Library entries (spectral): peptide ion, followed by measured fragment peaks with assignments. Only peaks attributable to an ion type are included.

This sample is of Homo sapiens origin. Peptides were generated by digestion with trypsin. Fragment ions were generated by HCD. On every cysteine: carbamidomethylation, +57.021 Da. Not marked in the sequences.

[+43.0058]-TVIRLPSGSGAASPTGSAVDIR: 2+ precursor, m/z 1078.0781
175.118/14 y1+
226.118/8 b2-H2O+
244.128/3 b2+
271.176/2 y2-NH3+
288.202/100 y2+
357.211/4 b3+
386.202/3 y3-NH3+
403.229/2 y3+
496.286/2 b4-NH3+
513.312/6 b4+
626.396/4 b5+
898.463/2 y9-NH3+
915.485/4 y9+
1002.518/3 y10+
1069.072/5 precursor-H2O++
1069.564/21 precursor-NH3++
1073.558/2 y11+
1153.629/2 b12+
1201.614/2 y13+
1240.662/7 b13+
1288.650/2 y14+
1345.665/2 y15+
1511.745/2 y17-H2O+
1529.750/14 y17+
1642.839/5 y18+
1850.922/5 b20-NH3+
1867.943/32 b20+
Probability: 0.99

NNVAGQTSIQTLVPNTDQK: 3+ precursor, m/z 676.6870
212.068/8 b2-NH3+
212.103/9 PN internal
229.094/32 b2+
257.161/4 y2-H2O+
258.145/6 y2-NH3+
275.172/8 y2+
311.137/4 b3-NH3+
313.151/3 PNT internal
328.163/27 b3+
351.676/8 y6++
382.172/3 b4-NH3+
390.200/3 y3+
399.199/6 b4+
428.178/10 PNTD internal
491.246/5 y4+
556.235/4 PNTDQ internal
584.280/4 b6+
605.294/5 y5+
668.301/3 b7-NH3+
684.335/5 y6-H2O+
685.326/8 b7+
702.343/100 y6+
754.349/4 b8-H2O+
801.412/26 y7+
867.428/3 b9-H2O+
914.499/7 y8+
1015.544/9 y9+
1096.543/6 b11-H2O+
1126.582/4 y10-NH3+
Probability: 0.99

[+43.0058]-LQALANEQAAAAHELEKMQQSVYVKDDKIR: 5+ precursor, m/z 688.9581
129.102/91 a1+
157.097/27 b1+
157.133/58 AL-CO internal
175.119/26 y1+
185.128/40 AL internal
186.087/20 AN internal
200.103/18 QA internal
285.155/100 b2+
313.186/33 QAL internal
315.129/20 ANE internal
339.165/18 b3-NH3+
356.192/90 b3+
391.233/89 YVK internal
416.297/32 y3+
531.323/25 y4+
646.351/27 y5+
749.394/18 y18+++
774.449/25 y6+
796.747/22 y20+++
797.083/40 y20+++ 13C
820.427/33 y21+++
844.104/36 y22+++
844.439/91 y22+++ 13C
873.513/20 y7+
1036.576/53 y8+
1222.681/19 y10+
Probability: 0.99